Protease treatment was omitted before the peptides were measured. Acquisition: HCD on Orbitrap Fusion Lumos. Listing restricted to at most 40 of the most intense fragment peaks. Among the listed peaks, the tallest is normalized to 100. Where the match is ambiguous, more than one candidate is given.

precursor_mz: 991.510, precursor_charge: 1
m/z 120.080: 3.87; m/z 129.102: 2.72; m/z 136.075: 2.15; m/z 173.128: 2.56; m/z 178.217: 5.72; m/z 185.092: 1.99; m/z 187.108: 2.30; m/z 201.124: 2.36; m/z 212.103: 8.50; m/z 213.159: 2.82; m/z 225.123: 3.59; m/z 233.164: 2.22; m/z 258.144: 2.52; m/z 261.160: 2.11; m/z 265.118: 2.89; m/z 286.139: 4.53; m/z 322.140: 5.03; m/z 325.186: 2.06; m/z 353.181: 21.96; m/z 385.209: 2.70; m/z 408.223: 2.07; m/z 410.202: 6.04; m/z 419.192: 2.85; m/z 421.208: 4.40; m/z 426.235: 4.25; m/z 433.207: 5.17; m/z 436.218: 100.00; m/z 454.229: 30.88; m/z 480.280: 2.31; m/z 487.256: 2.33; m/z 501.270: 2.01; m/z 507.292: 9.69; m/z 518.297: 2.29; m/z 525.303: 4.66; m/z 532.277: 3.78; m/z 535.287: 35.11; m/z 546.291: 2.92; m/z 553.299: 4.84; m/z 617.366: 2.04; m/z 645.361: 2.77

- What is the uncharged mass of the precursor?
  Subtract 1.00728 from the m/z and multiply the result by 1: 990.503 Da.

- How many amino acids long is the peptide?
  Residues: 9.

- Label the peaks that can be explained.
  136.075 is immonium Y; 173.128 is TV-CO internal; 201.124 is TV internal; 225.123 is b2; 258.144 is VGT internal; 265.118 is y2-H2O; 322.140 is y3-H2O; 325.186 is a3; 353.181 is b3; 421.208 is y4-H2O; 426.235 is a4; 436.218 is b4-H2O; 454.229 is b4; 525.303 is a5; 535.287 is b5-H2O; 553.299 is b5

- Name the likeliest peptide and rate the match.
  (-17.03)-QLQTVVGTY
Probability correct: 99%

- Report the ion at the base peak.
  You are looking at b4-H2O at m/z 436.218, which corresponds to the first 4 residues (QLQT), charge 1+ after loss of water.

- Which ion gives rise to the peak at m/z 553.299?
  The ion b5 accounts for m/z 553.299: the first 5 residues (QLQTV), charge 1+.

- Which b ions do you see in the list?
  b2, b3, b4 and b5.